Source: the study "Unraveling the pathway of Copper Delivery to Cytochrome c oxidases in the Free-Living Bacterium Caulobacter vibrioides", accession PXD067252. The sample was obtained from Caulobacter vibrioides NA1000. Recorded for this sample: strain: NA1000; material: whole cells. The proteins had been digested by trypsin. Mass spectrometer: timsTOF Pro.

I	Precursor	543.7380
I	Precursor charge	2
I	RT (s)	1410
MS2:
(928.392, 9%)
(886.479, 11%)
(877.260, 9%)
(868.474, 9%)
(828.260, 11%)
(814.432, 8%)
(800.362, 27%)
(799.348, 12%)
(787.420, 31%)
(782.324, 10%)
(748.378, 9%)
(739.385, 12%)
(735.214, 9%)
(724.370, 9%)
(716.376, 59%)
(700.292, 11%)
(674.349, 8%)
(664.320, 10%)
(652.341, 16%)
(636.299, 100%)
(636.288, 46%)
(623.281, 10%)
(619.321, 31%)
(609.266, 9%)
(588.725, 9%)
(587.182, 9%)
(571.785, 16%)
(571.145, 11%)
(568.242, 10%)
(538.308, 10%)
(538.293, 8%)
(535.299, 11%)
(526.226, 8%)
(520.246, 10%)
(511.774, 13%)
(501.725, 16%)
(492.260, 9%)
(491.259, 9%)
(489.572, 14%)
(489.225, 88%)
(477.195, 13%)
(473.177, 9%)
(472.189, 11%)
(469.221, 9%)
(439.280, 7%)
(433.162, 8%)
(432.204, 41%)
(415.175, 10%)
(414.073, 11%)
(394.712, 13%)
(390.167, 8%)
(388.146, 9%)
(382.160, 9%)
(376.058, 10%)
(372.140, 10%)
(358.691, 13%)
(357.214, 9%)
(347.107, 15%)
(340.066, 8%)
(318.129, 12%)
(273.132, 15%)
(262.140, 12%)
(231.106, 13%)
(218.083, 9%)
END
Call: ASEYFGPC(+57.02)R (very high)
Formula: C47H67N13O15S; Calculated monoisotopic mass: 1085.4600 Da; Precursor mass error: +1.3 ppm; Matched intensity: 24%; Cleavages seen: 5 of 8; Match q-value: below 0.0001; From protein: Single domain receiver protein CleB (cleB, A0A0H3C7W7); Position in protein: 138-146; Taxon: Caulobacter vibrioides; Neutral mass: 1085.461 Da
Interpreted peaks: 318.129 y2-NH3+, 415.175 y3-NH3+, 432.204 y3+, 433.162 b4-H2O+, 472.189 y4-NH3+, 489.225 y4+, 636.288 y5+, 782.324 y6-NH3+, 799.348 y6+, 928.392 y7+